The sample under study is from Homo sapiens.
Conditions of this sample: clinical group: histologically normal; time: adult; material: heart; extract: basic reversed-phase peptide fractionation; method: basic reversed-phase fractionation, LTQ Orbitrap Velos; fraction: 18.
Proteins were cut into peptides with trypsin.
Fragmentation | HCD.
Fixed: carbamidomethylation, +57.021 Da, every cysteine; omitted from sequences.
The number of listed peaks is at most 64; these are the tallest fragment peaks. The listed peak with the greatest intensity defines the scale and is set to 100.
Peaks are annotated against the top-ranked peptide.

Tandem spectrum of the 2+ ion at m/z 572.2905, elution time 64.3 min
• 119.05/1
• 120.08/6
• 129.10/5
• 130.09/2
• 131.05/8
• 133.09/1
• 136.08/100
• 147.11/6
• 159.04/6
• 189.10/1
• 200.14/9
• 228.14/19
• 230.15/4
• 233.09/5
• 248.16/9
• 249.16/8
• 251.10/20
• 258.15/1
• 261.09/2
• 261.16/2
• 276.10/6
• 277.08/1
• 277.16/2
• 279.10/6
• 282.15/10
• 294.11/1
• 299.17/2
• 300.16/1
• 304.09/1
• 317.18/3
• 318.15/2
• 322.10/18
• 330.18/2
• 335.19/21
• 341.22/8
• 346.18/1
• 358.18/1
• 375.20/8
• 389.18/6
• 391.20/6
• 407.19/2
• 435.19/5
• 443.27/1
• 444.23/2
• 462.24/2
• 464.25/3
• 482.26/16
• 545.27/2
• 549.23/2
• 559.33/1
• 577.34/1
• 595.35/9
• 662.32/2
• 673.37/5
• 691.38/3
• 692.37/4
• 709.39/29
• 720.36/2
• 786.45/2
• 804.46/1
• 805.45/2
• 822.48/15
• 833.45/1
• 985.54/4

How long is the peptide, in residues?
Number of residues: 9.

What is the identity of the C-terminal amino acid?
K = lysine.

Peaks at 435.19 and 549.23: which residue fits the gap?
The separation is 114.04, consistent with asparagine (N) at residue mass 114.04.

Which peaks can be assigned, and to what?
120.08: imm. F
129.10: y1-H2O
130.09: y1-NH3
131.05: a1
136.08: imm. Y
147.11: y1
159.04: b1
200.14: int(IN-CO)
228.14: int(IN)
230.15: y2-H2O
248.16: y2
249.16: int(YI-CO)
261.16: int(LF)
277.16: int(YI)
294.11: a2
304.09: b2-H2O
317.18: y3-H2O
322.10: b2
335.19: y3
341.22: int(INL)
375.20: int(NLF)
391.20: int(YIN)
407.19: a3
435.19: b3
462.24: int(NLFS)
464.25: y4-H2O
482.26: y4
549.23: b4
577.34: y5-H2O
595.35: y5
662.32: b5
691.38: y6-H2O
692.37: y6-NH3
709.39: y6
804.46: y7-H2O
805.45: y7-NH3
822.48: y7
985.54: y8

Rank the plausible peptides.
[+43.0058]-DYINLFSTK
Est. probability: 0.99

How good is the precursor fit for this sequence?
The deviation from the calculated m/z of 572.2877 is +4.9 ppm.

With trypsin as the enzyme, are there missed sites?
No site was missed.